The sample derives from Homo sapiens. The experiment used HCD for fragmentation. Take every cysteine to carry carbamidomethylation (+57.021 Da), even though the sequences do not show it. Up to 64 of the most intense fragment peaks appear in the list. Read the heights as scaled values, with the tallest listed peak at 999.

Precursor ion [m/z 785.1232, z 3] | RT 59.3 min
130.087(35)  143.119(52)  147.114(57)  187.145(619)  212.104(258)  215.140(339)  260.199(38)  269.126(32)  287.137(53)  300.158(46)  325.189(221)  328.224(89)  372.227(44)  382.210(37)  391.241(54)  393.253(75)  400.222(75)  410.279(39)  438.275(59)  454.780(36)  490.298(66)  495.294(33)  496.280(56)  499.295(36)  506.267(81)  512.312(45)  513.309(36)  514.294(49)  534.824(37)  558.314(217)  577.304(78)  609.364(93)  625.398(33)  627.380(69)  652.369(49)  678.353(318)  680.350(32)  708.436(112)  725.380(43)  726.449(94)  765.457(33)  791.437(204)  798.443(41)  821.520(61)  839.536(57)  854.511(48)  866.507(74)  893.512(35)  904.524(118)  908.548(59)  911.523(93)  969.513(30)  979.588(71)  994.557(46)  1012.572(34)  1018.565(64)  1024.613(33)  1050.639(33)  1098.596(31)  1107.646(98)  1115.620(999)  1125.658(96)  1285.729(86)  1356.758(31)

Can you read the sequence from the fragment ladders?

The uncharged mass of the precursor at m/z 785.1232 (3+) is 2352.348 Da.

From the C-terminus, the y series, with water plus one proton (19.018) as its origin:
y1 147.114: +128.096 = K
y2 260.199: +113.085 = L/I
y3 391.241: +131.042 = M
y4 506.267: +115.026 = D
y5 577.304: +71.037 = A
y6 678.353: +101.049 = T
y7 791.437: +113.084 = L/I
y8 904.524: +113.087 = L/I
y9 1018.565: +114.041 = N
y10 1115.620: +97.055 = P
y12 1285.729: +170.109 = tentatively A + V, or G + L/I, order unknown
y13 1356.758: +71.029 = A
From the end of the y ladder to the whole peptide (MH+): 996.60 = residues not identified by this step

Series: b; read from: N-terminus; start: a proton (1.007):
b2 215.140: +214.133 = tentatively L/I + T, order unknown
b3 328.224: +113.084 = L/I
b? 514.294: +186.070 = tentatively W, or A + D, or E + G, order unknown
b? 627.380: +113.086 = L/I
b? 726.449: +99.069 = V
b? 839.536: +113.087 = L/I
b? 1125.658: +286.122 = residues not identified by this step

Across the two ladders, b 839.536 to the complement of y 1356.758: 158.07 = tentatively A + S, or G + T, order unknown
Across the two ladders, b 1125.658 to the complement of y 1285.729: 57.02 = G
Across the two ladders, b 1125.658 to the complement of y 1115.620: 113.08 = L/I

So far the sequence reads {214.133}L{186.070}LVL{158.07}AGLPNLLTADMLK, with masses in place of the unread parts. I and L are not distinguished.

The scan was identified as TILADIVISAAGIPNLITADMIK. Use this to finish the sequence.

TI weighs 214.132, for the gap of 214.133.
AD weighs 186.064, for the gap of 186.070.
SA weighs 158.069, for the gap of 158.07.
Peptide mass: 2352.334 Da (calculated).

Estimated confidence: confident, 99%
Assigned peaks:
y1-NH3 130.087
y1 147.114
a2 187.145
int. PN 212.104
b2 215.140
y2 260.199
int. SAAG 287.137
int. LAD 300.158
int. IPN 325.189
b3 328.224
int. GIPN 382.210
y3 391.241
int. IPNL 438.275
b5-H2O 496.280
y4 506.267
b5 514.294
y10^2 558.314
y5 577.304
b6-H2O 609.364
b6 627.380
y6 678.353
b7-H2O 708.436
b7 726.449
y7 791.437
b8-H2O 821.520
b8 839.536
y8 904.524
b9-H2O 908.548
b10-H2O 979.588
y9 1018.565
y10-NH3 1098.596
b12-H2O 1107.646
y10 1115.620
b12 1125.658
y12 1285.729
y13 1356.758